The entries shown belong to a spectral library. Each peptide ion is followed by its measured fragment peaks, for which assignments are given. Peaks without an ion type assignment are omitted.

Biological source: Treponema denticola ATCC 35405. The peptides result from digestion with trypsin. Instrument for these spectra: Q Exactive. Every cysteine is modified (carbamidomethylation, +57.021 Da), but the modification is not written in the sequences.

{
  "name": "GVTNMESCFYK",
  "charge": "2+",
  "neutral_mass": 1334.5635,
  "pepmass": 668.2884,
  "mz": [120.081, 129.102, 130.086, 133.043, 136.076, 147.113, 157.097, 188.103, 198.087, 201.124, 216.098, 218.095, 240.134, 246.091, 248.070, 258.145, 261.091, 280.110, 292.165, 308.107, 310.176, 315.167, 347.138, 354.177, 355.162, 359.102, 375.131, 377.113, 395.138, 457.244, 617.278, 704.307, 815.338, 833.350, 964.391, 1061.415, 1078.431, 1179.476],
  "intensity": [18, 100, 16, 6, 25, 25, 27, 3, 5, 3, 25, 5, 5, 6, 11, 6, 6, 4, 3, 6, 24, 7, 4, 3, 5, 11, 3, 6, 11, 16, 12, 31, 6, 22, 18, 4, 6, 4],
  "annotation": ["immonium F", "a2", "y1-17", "immonium C(cam)", "immonium Y", "y1", "b2", "int TN-28", "int TN-18", "int VT", "int TN", "int NM-28", "b3-18", "int NM", "int SC", "b3", "int ME", "int CF-28", "y2-18", "int CF", "y2", "int VTN", "int TNM", "b4-18", "b4-17", "int ESC-18", "int NME", "int ESC", "int SCF", "y3", "y4", "y5", "y6-18", "y6", "y7", "y8-17", "y8", "y9"]
}
Match confidence: very strong

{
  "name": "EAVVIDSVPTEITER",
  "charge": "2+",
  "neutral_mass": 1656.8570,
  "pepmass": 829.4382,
  "mz": [143.118, 158.092, 171.113, 171.149, 173.092, 175.119, 181.097, 183.076, 185.165, 199.108, 199.144, 201.087, 213.160, 215.139, 229.118, 243.133, 270.181, 272.160, 282.145, 298.140, 300.155, 304.161, 310.140, 316.150, 328.150, 328.187, 371.229, 381.214, 388.182, 399.224, 405.209, 423.219, 441.233, 518.293, 542.284, 647.336, 748.383, 827.426, 845.436, 944.504, 1013.526, 1031.536, 1128.550, 1146.563, 1241.646, 1259.647, 1358.715],
  "intensity": [2, 3, 5, 8, 15, 29, 5, 14, 8, 6, 8, 74, 8, 6, 4, 7, 4, 4, 19, 7, 71, 3, 6, 3, 11, 6, 9, 10, 3, 19, 7, 3, 6, 14, 2, 3, 2, 5, 100, 14, 2, 50, 4, 57, 3, 47, 19],
  "annotation": ["int AV-28", "y1-17", "int AV", "int VV-28", "a2", "y1", "int PT-18", "b2-18", "int VI-28", "int PT", "int VV", "b2", "int VI", "int IT", "int ID", "int EI", "int AVV", "a3", "b3-18", "int IDS-18", "b3", "y2", "int PTE-18", "int IDS", "int PTE", "int VID", "a4", "b4-18", "y3-17", "b4", "y3", "y7^2", "int PTEI", "y4", "int PTEIT", "y5", "y6", "y7-18", "y7", "y8", "y9-18", "y9", "y10-18", "y10", "y11-18", "y11", "y12"]
}
Match confidence: very strong

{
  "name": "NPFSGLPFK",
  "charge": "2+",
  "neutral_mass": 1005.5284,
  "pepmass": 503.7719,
  "mz": [120.081, 129.102, 130.086, 147.113, 184.108, 195.076, 207.113, 212.103, 217.134, 235.108, 240.133, 245.128, 258.145, 268.166, 274.118, 276.172, 292.129, 294.181, 314.150, 332.161, 341.160, 342.144, 355.197, 359.170, 373.224, 389.182, 391.234, 446.749, 485.209, 561.341, 598.293, 599.289, 648.372, 795.441],
  "intensity": [49, 41, 29, 49, 9, 15, 2, 6, 50, 5, 2, 28, 10, 2, 4, 1, 6, 23, 4, 2, 7, 12, 2, 2, 6, 5, 100, 2, 1, 10, 1, 4, 37, 13],
  "annotation": ["immonium F", "y1-18", "y1-17", "y1", "a2", "b2-17", "int FS-28", "b2", "int PF-28", "int FS", "int SGL-18", "int PF", "int SGL", "int GLP", "int FSG-18", "y2-18", "int FSG", "y2", "int PFS-18", "int PFS", "b3-18", "b3-17", "int SGLP", "b3", "y3-18", "int PFSG", "y3", "y8^2", "b5-18", "y5", "b6-18", "b6-17", "y6", "y7"]
}
Match confidence: very strong

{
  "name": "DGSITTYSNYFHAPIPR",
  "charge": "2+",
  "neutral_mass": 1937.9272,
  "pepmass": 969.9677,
  "mz": [120.081, 136.076, 145.061, 158.092, 173.056, 173.128, 175.119, 183.148, 185.092, 197.128, 201.123, 203.103, 209.105, 211.144, 215.139, 232.092, 240.134, 242.077, 255.145, 258.144, 260.087, 272.172, 284.161, 302.170, 345.177, 355.161, 356.170, 365.146, 373.172, 419.240, 446.225, 456.208, 465.283, 474.219, 482.308, 536.319, 553.345, 557.256, 673.377, 690.404, 837.472, 1000.535, 1097.547, 1114.580, 1184.585, 1201.610, 1347.654, 1364.673, 1448.708, 1465.720, 1548.752, 1549.756, 1566.771],
  "intensity": [16, 35, 10, 5, 21, 24, 24, 5, 15, 8, 16, 5, 6, 5, 12, 20, 7, 72, 36, 5, 84, 59, 11, 5, 20, 30, 7, 9, 9, 8, 7, 17, 5, 10, 100, 5, 84, 13, 5, 57, 50, 29, 5, 35, 8, 96, 6, 67, 6, 56, 5, 10, 69],
  "annotation": ["immonium F", "immonium Y", "a2", "y1-17", "b2", "int SI-28", "y1", "int PI-28", "int TT-18", "int IT-18", "int SI", "int TT", "int HA", "int PI", "int IT", "a3", "int GSI-18", "b3-18", "y2-17", "int GSI", "b3", "y2", "int SIT-18", "int SIT", "a4", "b4-18", "int FHA", "int YSN", "b4", "int HAPI", "a5", "b5-18", "y4-17", "b5", "y4", "y5-17", "y5", "b6-18", "y6-17", "y6", "y7", "y8", "y9-17", "y9", "y10-17", "y10", "y11-17", "y11", "y12-17", "y12", "y13-18", "y13-17", "y13"]
}
Match confidence: very strong